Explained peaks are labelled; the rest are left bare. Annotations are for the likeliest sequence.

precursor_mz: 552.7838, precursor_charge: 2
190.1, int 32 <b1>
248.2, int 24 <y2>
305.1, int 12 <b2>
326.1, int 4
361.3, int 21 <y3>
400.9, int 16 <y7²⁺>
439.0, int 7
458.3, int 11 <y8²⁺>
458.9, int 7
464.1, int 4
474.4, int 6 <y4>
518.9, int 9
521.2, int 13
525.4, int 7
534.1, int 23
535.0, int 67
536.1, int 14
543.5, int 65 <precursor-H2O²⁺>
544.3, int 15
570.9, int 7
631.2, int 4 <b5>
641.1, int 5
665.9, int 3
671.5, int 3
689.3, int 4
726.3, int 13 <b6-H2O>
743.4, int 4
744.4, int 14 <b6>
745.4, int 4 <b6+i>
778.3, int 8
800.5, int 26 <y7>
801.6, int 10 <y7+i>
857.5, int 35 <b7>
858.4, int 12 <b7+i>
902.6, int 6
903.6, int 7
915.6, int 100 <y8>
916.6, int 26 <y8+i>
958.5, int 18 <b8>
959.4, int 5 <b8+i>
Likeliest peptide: [Acetyl]-M[Oxidation]DPQTLITK (99%)
Elemental formula: C47H81N11O17S
Calculated mass: 1103.5533 Da
Mass error: -0.2 ppm
Matched intensity: 68%
Protein's organism: Saccharomyces cerevisiae
Neutral mass: 1103.553 Da

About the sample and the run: Sample source (organism): Saccharomyces cerevisiae. The sample: material: Snf2-GFP affinity purification; extract: GFP nanobody pull-down, in-gel trypsin digest. The sample was digested using trypsin. MS instrument: Orbitrap Fusion. The fragment scans are low resolution (about ±0.5 m/z).